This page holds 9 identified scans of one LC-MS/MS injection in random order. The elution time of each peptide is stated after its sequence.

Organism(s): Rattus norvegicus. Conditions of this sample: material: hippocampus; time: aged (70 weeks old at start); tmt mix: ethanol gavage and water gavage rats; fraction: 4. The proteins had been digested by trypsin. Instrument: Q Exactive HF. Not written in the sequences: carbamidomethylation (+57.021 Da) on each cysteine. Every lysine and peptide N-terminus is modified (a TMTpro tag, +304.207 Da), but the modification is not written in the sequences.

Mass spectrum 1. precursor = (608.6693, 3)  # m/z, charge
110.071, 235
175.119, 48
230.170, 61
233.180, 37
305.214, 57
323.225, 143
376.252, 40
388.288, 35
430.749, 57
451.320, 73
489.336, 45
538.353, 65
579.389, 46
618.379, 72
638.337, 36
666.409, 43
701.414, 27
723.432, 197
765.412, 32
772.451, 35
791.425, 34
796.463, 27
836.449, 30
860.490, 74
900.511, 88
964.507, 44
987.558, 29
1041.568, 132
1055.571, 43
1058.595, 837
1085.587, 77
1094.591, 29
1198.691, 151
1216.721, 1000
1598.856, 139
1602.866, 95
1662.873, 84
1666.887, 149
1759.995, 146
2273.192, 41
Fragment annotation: {"110.071": "imm. H", "305.214": "whole tag", "376.252": "b1", "430.749": "y5²⁺", "451.320": "y1", "489.336": "b2", "538.353": "y2", "618.379": "b3", "666.409": "y3", "701.414": "b4-CH4SO", "723.432": "y4", "765.412": "b4", "772.451": "b5-CH4SO", "836.449": "b5", "860.490": "y5", "900.511": "b6-CH4SO", "964.507": "b6", "1041.568": "y7-H2O", "1094.591": "b8-CH4SO"}
Call: AIEM[Oxidation]AQHGQSK
Posterior probability: 99%
Recorded at 27.9 min

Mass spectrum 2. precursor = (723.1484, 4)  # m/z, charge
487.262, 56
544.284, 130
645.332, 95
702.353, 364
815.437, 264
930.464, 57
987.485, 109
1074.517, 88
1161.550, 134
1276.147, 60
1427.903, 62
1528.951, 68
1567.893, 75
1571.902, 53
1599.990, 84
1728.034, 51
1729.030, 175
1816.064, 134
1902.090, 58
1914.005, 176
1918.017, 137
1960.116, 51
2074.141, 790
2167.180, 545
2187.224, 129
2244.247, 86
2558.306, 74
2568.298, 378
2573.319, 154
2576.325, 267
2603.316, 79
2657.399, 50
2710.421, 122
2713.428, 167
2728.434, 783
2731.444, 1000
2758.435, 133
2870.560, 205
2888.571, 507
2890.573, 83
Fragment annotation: {"487.262": "y4", "544.284": "y5", "645.332": "y6", "702.353": "y7", "815.437": "y8", "930.464": "y9", "987.485": "y10", "1074.517": "y11", "1161.550": "y12", "1427.903": "b4", "1528.951": "b5", "1599.990": "b6", "1729.030": "b7", "1816.064": "b8", "1960.116": "b10"}
Call: KKEETAESSGDLGTGPQSR
Posterior probability: 99%
Recorded at 31.3 min

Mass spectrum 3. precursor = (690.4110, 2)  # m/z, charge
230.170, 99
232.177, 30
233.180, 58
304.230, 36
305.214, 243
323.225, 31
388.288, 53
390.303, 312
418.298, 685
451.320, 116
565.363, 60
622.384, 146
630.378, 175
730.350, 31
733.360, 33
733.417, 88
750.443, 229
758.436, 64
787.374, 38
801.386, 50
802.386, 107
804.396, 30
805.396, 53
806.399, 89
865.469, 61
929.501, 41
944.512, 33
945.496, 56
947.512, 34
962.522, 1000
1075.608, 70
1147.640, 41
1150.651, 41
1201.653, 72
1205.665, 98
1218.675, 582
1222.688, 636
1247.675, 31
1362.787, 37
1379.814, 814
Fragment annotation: {"305.214": "whole tag", "390.303": "a1", "418.298": "b1", "451.320": "y1", "565.363": "y2", "622.384": "y3", "630.378": "b3", "733.417": "y4-NH3", "750.443": "y4", "758.436": "b4", "865.469": "y5", "929.501": "b6", "944.512": "y6-H2O", "945.496": "y6-NH3", "962.522": "y6", "1379.814": "p"}
Call: LPDQGNK
Posterior probability: 99%
Recorded at 40.5 min

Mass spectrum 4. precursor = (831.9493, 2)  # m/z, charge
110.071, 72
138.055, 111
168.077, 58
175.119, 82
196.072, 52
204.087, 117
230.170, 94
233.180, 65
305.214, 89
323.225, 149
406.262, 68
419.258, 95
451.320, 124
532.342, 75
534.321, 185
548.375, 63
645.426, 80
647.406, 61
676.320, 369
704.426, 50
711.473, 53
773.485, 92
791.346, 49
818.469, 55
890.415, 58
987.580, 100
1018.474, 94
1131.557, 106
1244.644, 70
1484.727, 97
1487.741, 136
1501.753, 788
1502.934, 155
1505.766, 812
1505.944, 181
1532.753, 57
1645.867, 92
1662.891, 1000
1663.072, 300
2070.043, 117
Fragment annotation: {"175.119": "y1", "305.214": "whole tag", "419.258": "b1", "532.342": "b2", "645.426": "b3", "676.320": "y5", "773.485": "b4", "791.346": "y6", "890.415": "y7", "987.580": "b6", "1018.474": "y8", "1131.557": "y9", "1244.644": "y10", "1662.891": "p"}
Call: NLLQVDQNCVR
Posterior probability: 99%
Recorded at 56.2 min

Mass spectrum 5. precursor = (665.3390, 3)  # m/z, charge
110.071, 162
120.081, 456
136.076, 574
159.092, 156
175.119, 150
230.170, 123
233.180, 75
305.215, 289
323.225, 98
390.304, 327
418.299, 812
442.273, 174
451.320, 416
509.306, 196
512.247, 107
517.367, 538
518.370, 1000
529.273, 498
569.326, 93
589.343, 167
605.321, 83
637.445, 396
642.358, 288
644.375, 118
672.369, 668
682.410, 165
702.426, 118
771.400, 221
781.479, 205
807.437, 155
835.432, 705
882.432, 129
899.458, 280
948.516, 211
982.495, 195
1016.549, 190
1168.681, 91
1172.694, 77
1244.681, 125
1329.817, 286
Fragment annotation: {"120.081": "imm. F", "136.076": "imm. Y", "175.119": "y1", "305.215": "whole tag", "509.306": "b2", "512.247": "y4-NH3", "529.273": "y4", "642.358": "y5", "644.375": "a3", "672.369": "b3", "771.400": "y6", "807.437": "a4", "835.432": "b4", "882.432": "y7-NH3", "899.458": "y7", "948.516": "b5", "982.495": "y8-CH4SO"}
Call: GFYYLM[Oxidation]QELPQER
Posterior probability: 99%
Recorded at 76.3 min

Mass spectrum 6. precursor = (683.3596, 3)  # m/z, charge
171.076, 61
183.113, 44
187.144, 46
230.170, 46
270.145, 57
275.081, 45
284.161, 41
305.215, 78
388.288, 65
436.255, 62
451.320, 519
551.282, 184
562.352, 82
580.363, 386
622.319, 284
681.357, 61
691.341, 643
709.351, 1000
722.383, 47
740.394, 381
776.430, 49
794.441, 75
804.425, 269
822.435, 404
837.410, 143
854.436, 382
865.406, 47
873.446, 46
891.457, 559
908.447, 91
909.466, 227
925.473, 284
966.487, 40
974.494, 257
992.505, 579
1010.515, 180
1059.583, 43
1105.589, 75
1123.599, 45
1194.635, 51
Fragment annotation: {"275.081": "internal NC", "305.215": "whole tag", "436.255": "b1", "451.320": "y1", "551.282": "b2", "562.352": "y2-H2O", "580.363": "y2", "622.319": "b3", "681.357": "a4", "691.341": "b4-H2O", "709.351": "b4", "722.383": "y3-H2O", "740.394": "y3", "794.441": "a5", "804.425": "b5-H2O", "822.435": "b5", "837.410": "y4-NH3", "854.436": "y4", "891.457": "b6-H2O", "908.447": "y5-NH3", "909.466": "b6", "925.473": "y5", "992.505": "b7-H2O", "1010.515": "b7", "1105.589": "b8-H2O", "1123.599": "b8", "1194.635": "b9"}
Call: MDASLSTLANCEK
Posterior probability: 99%
Recorded at 69.0 min

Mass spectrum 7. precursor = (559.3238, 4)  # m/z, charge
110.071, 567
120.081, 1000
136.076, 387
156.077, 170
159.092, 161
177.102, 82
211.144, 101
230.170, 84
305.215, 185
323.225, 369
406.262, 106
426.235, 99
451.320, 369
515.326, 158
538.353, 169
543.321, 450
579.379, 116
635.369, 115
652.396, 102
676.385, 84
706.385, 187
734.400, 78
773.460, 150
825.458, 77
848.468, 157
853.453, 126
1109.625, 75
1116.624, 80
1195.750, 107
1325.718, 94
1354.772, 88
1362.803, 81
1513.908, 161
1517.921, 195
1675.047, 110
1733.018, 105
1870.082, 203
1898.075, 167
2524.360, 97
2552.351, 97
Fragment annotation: {"110.071": "imm. H", "120.081": "imm. F", "136.076": "imm. Y", "159.092": "imm. W", "211.144": "internal PL", "305.215": "whole tag", "406.262": "b1", "451.320": "y1", "515.326": "a2", "543.321": "b2", "579.379": "y2", "706.385": "b3", "773.460": "y4", "825.458": "a4", "853.453": "b4", "1195.750": "y8"}
Call: THYFWPLLVGHQK
Posterior probability: 99%
Recorded at 67.9 min

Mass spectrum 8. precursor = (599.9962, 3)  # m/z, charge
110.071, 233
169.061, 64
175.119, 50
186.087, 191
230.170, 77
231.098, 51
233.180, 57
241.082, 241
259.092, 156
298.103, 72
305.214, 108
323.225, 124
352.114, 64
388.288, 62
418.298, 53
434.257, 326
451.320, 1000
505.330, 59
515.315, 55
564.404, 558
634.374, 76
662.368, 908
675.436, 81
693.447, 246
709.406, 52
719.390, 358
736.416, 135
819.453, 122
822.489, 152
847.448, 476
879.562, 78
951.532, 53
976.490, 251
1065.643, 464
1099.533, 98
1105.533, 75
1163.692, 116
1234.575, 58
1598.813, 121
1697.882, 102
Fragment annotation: {"186.087": "internal GQ", "231.098": "internal EE-CO", "241.082": "internal EE-H2O", "259.092": "internal EE", "305.214": "whole tag", "434.257": "b1", "451.320": "y1", "505.330": "a2", "515.315": "b2-H2O", "564.404": "y2", "634.374": "a3", "662.368": "b3", "675.436": "y3-H2O", "693.447": "y3", "719.390": "b4", "819.453": "a5", "822.489": "y4", "847.448": "b5", "951.532": "y5", "976.490": "b6", "1105.533": "b7", "1234.575": "b8"}
Call: EVEGQEEELK
Posterior probability: 99%
Recorded at 45.6 min

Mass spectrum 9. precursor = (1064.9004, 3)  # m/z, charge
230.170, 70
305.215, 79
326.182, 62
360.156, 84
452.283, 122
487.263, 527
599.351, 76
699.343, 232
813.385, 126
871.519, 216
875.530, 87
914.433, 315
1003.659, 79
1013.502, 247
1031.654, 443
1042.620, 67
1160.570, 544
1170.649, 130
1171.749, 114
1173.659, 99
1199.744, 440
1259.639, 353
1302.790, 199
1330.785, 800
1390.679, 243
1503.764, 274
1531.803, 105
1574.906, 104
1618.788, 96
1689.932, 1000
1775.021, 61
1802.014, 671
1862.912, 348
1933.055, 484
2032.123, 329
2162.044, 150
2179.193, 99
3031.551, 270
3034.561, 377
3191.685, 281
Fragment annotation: {"305.215": "whole tag", "326.182": "y3-NH3", "360.156": "internal PFD", "452.283": "b1", "487.263": "y5", "599.351": "b2", "699.343": "y7", "813.385": "y8", "914.433": "y9", "1003.659": "a3", "1013.502": "y10", "1031.654": "b3", "1160.570": "y11", "1171.749": "a5", "1199.744": "b5", "1259.639": "y12", "1302.790": "a6", "1330.785": "b6", "1390.679": "y13", "1503.764": "y14", "1574.906": "b8", "1618.788": "y15", "1689.932": "b9", "1862.912": "y17", "2162.044": "y20"}
Call: FFKPAMPFDLMVFVTNPDGSPAR
Posterior probability: 99%
Recorded at 102.2 min